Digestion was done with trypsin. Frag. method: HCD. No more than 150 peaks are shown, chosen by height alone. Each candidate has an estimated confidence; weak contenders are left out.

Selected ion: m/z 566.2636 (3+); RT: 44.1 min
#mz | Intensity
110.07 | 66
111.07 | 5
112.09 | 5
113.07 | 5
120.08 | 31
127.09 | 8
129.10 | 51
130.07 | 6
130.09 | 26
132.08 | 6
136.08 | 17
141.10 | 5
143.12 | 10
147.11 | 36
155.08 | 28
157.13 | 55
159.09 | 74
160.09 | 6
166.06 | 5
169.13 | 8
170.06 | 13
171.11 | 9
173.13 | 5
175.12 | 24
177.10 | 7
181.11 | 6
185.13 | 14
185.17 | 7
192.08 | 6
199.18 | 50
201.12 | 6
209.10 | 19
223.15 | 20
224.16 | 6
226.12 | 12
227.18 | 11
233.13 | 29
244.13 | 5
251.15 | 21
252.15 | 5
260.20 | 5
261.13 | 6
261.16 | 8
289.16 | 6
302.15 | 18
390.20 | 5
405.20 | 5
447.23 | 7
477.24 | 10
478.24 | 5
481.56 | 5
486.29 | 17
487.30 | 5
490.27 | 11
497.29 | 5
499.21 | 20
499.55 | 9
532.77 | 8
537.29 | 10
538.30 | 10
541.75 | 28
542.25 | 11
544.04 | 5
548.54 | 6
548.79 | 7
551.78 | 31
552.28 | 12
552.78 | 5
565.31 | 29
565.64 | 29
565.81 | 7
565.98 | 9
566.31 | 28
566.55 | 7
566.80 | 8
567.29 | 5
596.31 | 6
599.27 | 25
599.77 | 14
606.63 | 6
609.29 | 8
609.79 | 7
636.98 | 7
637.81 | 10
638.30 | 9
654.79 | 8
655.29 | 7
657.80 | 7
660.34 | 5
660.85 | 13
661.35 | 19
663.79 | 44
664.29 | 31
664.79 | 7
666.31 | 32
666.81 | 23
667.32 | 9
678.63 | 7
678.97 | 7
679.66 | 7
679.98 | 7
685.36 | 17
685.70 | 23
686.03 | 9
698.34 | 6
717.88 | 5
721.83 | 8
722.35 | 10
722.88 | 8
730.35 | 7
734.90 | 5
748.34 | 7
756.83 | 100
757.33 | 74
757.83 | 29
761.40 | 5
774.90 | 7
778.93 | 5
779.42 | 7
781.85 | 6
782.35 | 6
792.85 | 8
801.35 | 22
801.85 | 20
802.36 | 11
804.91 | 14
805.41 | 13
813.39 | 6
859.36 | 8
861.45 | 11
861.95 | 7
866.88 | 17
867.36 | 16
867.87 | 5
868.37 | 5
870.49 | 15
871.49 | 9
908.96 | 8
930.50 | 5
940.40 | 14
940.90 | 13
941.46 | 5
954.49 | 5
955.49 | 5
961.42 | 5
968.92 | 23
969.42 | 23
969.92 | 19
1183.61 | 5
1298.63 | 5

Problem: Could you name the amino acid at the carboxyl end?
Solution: Arginine (R).

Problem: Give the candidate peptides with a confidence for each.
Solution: {"ALWEDEGVRACYER": 0.99}

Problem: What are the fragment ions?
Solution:
y1: 175.12
y8^2: 477.24
y9^2: 541.75
y10^2: 599.27
y11^2: 663.79
y12^2: 756.83
y13^2: 813.39
b2: 185.13
b7: 801.35
y11-H2O^2: 654.79
a2: 157.13
immonium R-NH3: 112.09
immonium Y: 136.08
immonium W: 159.09
immonium W isotope: 160.09
y9^2 isotope: 542.25
y10^2 isotope: 599.77
y11-H2O^2 isotope: 655.29
y11^2 isotope: 664.29
y11^2 2nd isotope: 664.79
y12^2 isotope: 757.33
y12^2 2nd isotope: 757.83
b7 isotope: 802.36

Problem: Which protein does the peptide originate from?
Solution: Guanine nucleotide-binding protein G(s) subunit alpha isoforms short (GNAS, P63092, Homo sapiens), residues 152 to 165; number of other genes with the same peptide: 1.

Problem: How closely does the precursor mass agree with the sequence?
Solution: By calculation the m/z is 566.2631, which means an error of +0.9 ppm.

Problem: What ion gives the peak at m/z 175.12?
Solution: Identity of m/z 175.12: y1 - the last residue (R), charge 1+.